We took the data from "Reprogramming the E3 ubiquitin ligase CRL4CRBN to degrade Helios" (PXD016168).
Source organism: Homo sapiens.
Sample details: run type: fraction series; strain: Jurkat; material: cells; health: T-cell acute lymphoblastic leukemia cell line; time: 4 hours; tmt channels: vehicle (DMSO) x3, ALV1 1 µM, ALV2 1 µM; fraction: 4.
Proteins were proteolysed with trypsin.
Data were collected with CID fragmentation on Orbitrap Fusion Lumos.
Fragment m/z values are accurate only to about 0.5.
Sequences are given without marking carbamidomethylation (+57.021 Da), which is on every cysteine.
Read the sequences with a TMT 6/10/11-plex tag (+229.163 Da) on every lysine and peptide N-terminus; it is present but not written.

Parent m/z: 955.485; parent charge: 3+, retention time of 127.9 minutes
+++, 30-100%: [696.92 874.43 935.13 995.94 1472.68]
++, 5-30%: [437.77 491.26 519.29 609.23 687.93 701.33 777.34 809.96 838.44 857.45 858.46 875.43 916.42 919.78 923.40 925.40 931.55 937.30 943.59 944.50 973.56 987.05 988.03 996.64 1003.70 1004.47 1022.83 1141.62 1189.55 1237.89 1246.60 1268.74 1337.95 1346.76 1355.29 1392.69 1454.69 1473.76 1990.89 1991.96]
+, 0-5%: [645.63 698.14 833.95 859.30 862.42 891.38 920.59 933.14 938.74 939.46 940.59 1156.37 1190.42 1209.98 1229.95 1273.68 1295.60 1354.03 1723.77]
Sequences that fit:
1. ETIQGTGSWGPEPPGPGIPPAYSSPR (prob. 99%)
Theoretical neutral mass: 2863.4344 Da | Explained intensity: 65% | Cleavages seen: 15 of 25 | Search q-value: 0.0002 | Taxon: Homo sapiens | Observed mass: 2863.433 Da | Residues whose order the peaks leave open: E1-Q4, G5-T6, P11-E12, P16-G17, P20-A21, S23-R26
Explained peaks:
* 696.92 = y14++
* 874.43 = y8
* 1472.68 = b12
* 995.94 = b18++
* 1990.89 = b18
* 857.45 = y8-NH3
* 437.77 = y8++
* 838.44 = y17++
* 1189.55 = b9
* 1473.76 = b12 iso1
* 875.43 = y8 iso1
* 1003.70 = y20++
* 1246.60 = b10
* 1392.69 = y14
* 931.55 = y18++
* 809.96 = y16++
* 777.34 = y7
* 687.93 = y14-H2O++
* 987.05 = b18-H2O++
* 1141.62 = y11
* 916.42 = b7
* 1991.96 = b18 iso1
* 701.33 = b4
* 609.23 = y5
* 858.46 = y8-NH3 iso1
* 1454.69 = b12-H2O
* 862.42 = b15++
* 939.46 = b17++
* 1209.98 = b22++
* 1190.42 = b9 iso1
* 833.95 = b14++
* 1295.60 = y13
* 1723.77 = b15